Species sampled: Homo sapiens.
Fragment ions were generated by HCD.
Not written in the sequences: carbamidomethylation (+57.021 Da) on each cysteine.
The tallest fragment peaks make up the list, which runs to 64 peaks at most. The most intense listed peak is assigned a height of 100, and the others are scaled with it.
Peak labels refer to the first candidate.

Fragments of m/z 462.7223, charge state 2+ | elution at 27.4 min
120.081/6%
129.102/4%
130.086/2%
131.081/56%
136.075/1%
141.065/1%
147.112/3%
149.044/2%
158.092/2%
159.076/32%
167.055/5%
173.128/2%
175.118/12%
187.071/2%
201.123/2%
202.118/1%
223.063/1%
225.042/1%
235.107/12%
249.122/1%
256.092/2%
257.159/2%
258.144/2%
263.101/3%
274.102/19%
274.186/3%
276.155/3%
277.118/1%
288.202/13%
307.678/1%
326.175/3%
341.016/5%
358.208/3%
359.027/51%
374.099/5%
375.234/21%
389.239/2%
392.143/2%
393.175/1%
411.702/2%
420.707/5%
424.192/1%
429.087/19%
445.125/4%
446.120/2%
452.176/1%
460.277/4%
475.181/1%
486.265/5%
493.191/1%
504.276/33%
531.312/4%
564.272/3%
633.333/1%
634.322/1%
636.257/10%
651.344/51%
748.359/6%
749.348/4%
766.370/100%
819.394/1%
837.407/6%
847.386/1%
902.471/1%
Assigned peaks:
120.081 → immonium F
129.102 → y1-H2O
130.086 → y1-NH3
131.081 → a2
141.065 → b2-H2O
147.112 → y1
159.076 → b2
256.092 → b3-H2O
258.144 → y2-H2O
274.102 → b3
276.155 → y2
326.175 → y5(2+)
358.208 → y3-NH3
375.234 → y3
486.265 → y4-H2O
504.276 → y4
633.333 → y5-H2O
634.322 → y5-NH3
651.344 → y5
748.359 → y6-H2O
749.348 → y6-NH3
766.370 → y6
819.394 → y7-H2O
837.407 → y7
Shortlist:
#1 SADFEVEK (90%)
Molecular formula: C40H61N9O16 | Mass error: +6.9 ppm | Stretches of unproven order: none